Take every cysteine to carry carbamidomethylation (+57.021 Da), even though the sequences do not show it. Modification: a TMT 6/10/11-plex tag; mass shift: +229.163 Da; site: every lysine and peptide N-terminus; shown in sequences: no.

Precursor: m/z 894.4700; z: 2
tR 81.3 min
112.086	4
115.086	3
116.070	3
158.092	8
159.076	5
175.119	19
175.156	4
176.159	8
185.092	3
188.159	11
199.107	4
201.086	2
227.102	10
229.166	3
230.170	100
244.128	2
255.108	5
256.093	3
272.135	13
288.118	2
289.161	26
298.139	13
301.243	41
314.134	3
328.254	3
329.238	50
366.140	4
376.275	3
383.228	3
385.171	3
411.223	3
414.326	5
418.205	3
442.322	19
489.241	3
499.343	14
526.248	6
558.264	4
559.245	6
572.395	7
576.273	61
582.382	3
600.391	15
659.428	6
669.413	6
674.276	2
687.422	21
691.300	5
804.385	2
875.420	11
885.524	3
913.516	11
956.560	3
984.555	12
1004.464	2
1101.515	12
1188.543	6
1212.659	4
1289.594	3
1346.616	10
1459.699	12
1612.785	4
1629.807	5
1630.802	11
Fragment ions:
y1 +R	175.119
y2 +N	289.161
y3 +E	418.205
y4 +A	489.241
y5 +S	576.273
y6 +D	691.300
y7 +I	804.385
y8 +A	875.420
y9 +E	1004.464
y10 +P	1101.515
y11 +S	1188.543
y12 +T	1289.594
y13 +G	1346.616
y14 +L	1459.699
b1 +V	329.238
b2 +L	442.322
b3 +G	499.343
b4 +T	600.391
b5 +S	687.422
b7 +PE	913.516
b8 +A	984.555
b10 +ID	1212.659
y1-NH3	158.092
y2-NH3	272.135
y5-H2O	558.264
y5-NH3	559.245
y6-NH3	674.276
b4-H2O	582.382
b5-H2O	669.413
a1	301.243
a2	414.326
a4	572.395
a5	659.428
a7	885.524
a8	956.560
internal GT	159.076
internal SP	185.092
internal PE-CO	199.107
internal EA	201.086
internal PE	227.102
internal SAE	288.118
internal PEA	298.139
internal SPE	314.134
internal SPEA	385.171
internal PEAI	411.223
internal PEAID	526.248
immonium R-NH3	112.086
intact tag	230.170
Peptide matches:
1. VLGTSPEAIDSAENR (0.99)
Modified residues: only the fixed ones | Calculated monoisotopic mass: 1786.9264 Da | Precursor mass error: -0.5 ppm | Explained intensity: 89% | Cleavages seen: 14 of 14 | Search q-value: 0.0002 | Order taken from the database: none

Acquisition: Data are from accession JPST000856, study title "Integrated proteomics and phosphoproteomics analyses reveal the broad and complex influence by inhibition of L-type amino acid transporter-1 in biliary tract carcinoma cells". The origin of the sample is Homo sapiens. Conditions of this sample: strain: KKU-100; material: biliary tract cancer cells; extract: whole proteome. Digest: trypsin. Spectra from Q Exactive.